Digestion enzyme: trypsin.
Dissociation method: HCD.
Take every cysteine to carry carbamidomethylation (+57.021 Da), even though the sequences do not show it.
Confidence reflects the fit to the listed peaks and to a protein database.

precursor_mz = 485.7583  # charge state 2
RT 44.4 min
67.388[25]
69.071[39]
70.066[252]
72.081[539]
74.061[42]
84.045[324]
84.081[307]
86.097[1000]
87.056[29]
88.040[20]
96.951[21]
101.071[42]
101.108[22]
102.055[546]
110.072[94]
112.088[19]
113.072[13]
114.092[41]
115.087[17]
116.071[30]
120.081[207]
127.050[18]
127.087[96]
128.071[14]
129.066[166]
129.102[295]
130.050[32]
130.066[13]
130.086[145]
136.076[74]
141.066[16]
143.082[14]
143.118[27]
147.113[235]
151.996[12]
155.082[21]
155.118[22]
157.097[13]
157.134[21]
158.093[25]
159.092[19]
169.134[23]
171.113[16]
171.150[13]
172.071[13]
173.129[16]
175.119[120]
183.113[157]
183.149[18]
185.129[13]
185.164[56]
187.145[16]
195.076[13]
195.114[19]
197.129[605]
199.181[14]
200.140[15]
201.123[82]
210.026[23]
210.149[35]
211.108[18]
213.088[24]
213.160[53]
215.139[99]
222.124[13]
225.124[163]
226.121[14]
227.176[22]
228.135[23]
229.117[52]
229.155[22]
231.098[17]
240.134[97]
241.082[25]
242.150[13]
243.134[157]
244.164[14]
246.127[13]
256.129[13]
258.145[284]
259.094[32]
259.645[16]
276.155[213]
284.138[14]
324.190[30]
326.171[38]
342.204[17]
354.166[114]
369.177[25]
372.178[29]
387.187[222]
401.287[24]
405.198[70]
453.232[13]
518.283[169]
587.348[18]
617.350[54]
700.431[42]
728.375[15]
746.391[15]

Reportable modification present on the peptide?
Yes. The peptide carries the following: cyclisation to pyroglutamate on the N-terminus.

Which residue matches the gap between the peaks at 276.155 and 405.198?
A residue mass of 129.043, that of glutamate (E), matches the observed gap of 129.043.

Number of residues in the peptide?
8 amino acid residues.

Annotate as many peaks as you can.
imm(V) at 72.081, a1 at 84.045, imm(K-NH3) at 84.081, imm(L/I) at 86.097, imm(Q) at 101.071, imm(K) at 101.108, imm(E) at 102.055, y1-H2O at 129.102, y1-NH3 at 130.086, y1 at 147.113, internal VL-CO at 185.164, a2 at 197.129, internal EV-CO at 201.123, internal EV-H2O at 211.108, internal VL at 213.160, internal IE-CO at 215.139, b2 at 225.124, internal EV at 229.117, internal EE-CO at 231.098, internal EE-H2O at 241.082, internal IE at 243.134, y2-H2O at 258.145, internal EE at 259.094, y4^2+ at 259.645, y2 at 276.155, internal IEV-H2O at 324.190, a3 at 326.171, internal IEV at 342.204, b3 at 354.166, internal LEE at 372.178, y3-H2O at 387.187, y3 at 405.198, b4 at 453.232, y4 at 518.283, y5 at 617.350, y6 at 746.391

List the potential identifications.
[Gln->pyro-Glu]-QIEVLEEK - confident

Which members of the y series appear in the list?
y1, y2, y3, y4, y5 and y6.

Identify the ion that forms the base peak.
m/z 86.097 is assigned as imm(L/I), that is, the immonium ion of leucine or isoleucine.

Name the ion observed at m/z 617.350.
The peak at m/z 617.350 comes from y5, that is, the last 5 residues (VLEEK), charge 1+.